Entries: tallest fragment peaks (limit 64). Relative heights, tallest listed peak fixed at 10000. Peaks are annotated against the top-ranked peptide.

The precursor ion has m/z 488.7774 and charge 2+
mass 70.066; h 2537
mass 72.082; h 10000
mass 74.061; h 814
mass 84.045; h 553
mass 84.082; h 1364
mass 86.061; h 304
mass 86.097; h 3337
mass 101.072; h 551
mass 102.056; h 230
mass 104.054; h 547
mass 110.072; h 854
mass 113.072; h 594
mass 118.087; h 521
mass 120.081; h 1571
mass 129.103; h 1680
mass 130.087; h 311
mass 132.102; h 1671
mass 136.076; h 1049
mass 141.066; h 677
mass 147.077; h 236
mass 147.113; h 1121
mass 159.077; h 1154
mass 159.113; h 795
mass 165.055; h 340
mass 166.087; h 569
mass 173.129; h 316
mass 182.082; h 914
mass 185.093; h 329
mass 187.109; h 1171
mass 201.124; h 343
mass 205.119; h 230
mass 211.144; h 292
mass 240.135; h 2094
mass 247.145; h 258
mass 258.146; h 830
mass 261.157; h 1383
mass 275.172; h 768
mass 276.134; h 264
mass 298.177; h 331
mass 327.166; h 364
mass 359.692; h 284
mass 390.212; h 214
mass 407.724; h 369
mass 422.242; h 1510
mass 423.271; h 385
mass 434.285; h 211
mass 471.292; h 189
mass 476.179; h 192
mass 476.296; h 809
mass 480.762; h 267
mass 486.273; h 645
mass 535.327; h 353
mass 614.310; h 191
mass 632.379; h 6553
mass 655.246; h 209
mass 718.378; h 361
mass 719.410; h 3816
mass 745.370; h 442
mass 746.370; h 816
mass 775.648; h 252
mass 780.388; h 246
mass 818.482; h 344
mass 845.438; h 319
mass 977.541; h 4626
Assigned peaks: 147.113 = y1 | 275.172 = y2 | 422.242 = y3 | 535.327 = y4 | 632.379 = y5 | 719.410 = y6 | 818.482 = y7 | 159.077 = b2 | 258.146 = b3 | 129.103 = y1-H2O | 130.087 = y1-NH3 | 141.066 = b2-H2O | 240.135 = b3-H2O | 327.166 = b4-H2O | 159.113 = internal-VS-CO | 173.129 = internal-TV-CO | 185.093 = internal-SP | 187.109 = internal-VS | 201.124 = internal-TV | 211.144 = internal-PL | 276.134 = internal-FQ | 298.177 = internal-SPL | 486.273 = internal-PLFQ | 70.066 = Imm-P | 72.082 = Imm-V | 74.061 = Imm-T | 84.045 = Imm-Q-NH3 | 84.082 = Imm-K-NH3 | 86.097 = Imm-L/I | 101.072 = Imm-Q | 120.081 = Imm-F
Proposed peptides:
* GTVSPLFQK | 99%
PTMs: none; Molecular formula: C45H73N11O13; Monoisotopic mass: 975.5389 Da; Precursor mass error: +1.3 ppm; Explained intensity: 70%; Protein: Methionine--tRNA ligase, cytoplasmic (MARS1, P56192); Observed mass: 975.540 Da; Residues whose order the peaks leave open: G1-T2

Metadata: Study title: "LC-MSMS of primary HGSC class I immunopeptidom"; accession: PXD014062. The sample comes from Homo sapiens. Recorded for this sample: material: ovarian tumor tissue; clinical group: high-grade serous ovarian carcinoma; extract: MHC class I immunoprecipitated peptides (W6/32). The peptides under study were measured in the absence of a protease digestion step. MS used: Q Exactive HF.